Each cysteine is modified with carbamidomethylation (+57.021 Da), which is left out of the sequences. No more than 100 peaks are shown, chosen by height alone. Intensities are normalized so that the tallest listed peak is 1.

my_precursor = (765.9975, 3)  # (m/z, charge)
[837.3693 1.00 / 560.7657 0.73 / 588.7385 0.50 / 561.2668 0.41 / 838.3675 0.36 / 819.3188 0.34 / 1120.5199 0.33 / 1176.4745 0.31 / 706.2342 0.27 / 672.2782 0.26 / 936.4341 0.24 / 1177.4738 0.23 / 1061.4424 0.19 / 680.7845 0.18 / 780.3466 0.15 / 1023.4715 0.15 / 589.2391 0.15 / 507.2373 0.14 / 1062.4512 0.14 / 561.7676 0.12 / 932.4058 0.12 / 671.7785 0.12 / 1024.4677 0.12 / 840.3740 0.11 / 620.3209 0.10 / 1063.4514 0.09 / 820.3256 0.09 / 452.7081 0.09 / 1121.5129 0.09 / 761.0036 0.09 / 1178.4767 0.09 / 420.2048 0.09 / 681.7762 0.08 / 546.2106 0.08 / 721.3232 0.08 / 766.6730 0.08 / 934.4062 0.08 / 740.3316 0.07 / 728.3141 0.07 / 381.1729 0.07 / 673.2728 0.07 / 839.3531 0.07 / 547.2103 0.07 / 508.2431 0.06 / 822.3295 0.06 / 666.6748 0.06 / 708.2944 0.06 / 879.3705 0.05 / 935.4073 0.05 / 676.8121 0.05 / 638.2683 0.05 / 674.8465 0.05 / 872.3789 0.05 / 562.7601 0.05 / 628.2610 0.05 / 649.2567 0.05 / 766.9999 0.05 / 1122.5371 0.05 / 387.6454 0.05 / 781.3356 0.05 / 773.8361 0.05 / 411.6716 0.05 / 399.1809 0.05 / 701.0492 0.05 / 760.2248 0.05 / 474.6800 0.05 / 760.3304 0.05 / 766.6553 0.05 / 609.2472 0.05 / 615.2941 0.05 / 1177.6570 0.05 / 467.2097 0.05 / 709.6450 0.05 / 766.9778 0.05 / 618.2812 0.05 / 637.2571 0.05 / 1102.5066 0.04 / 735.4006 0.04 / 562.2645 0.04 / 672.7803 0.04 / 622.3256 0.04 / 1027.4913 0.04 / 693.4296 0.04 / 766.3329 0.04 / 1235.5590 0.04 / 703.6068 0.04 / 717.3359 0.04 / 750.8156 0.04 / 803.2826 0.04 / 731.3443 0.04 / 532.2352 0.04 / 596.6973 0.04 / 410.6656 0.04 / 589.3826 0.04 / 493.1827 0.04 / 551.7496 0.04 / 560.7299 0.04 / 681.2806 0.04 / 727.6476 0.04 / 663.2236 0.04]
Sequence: TCHFCLLEDPSVGCISGSEK (confidence 99%)
Elemental formula: C95H150N26O34S3
Calculated mass: 2294.9970 Da
Intensity explained: 67%
Cleavages seen: 13 of 19
Precursor neutral mass: 2294.971 Da
Stretches of unproven order: T1-F4, G17-K20
Ion assignments: y4 420.20, y5 507.24, y6 620.32, y7 780.35, y8 837.37, y9 936.43, y10 1023.47, y11 1120.52, y11++ 560.77, y12 1235.56, y12++ 618.28, b4 546.21, b5 706.23, b6 819.32, b7 932.41, b8 1061.44, b9 1176.47, b9++ 588.74, b10++ 637.26, b11++ 680.78, y11-H2O 1102.51, y11-H2O++ 551.75, b10-H2O++ 628.26, b11-H2O++ 671.78, b12-H2O++ 721.32, y5 isotope 508.24, y11++ isotope 561.27, y11++ 2nd isotope 561.77, y11++ 3rd isotope 562.26, b9++ isotope 589.24, b11++ isotope 681.28, b6 isotope 820.33, y8 isotope 838.37, y10 isotope 1024.47, b8 isotope 1062.45, b8 2nd isotope 1063.45, b9 isotope 1177.47, b9 2nd isotope 1178.48

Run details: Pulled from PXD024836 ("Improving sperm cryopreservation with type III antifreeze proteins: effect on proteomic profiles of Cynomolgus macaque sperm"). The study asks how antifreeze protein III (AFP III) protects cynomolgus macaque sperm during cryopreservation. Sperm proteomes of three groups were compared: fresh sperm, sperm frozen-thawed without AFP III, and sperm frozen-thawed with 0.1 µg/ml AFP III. Sample details: organism: Macaca fascicularis; material: sperm. The enzyme used for digestion was trypsin. Which instrument? timsTOF Pro.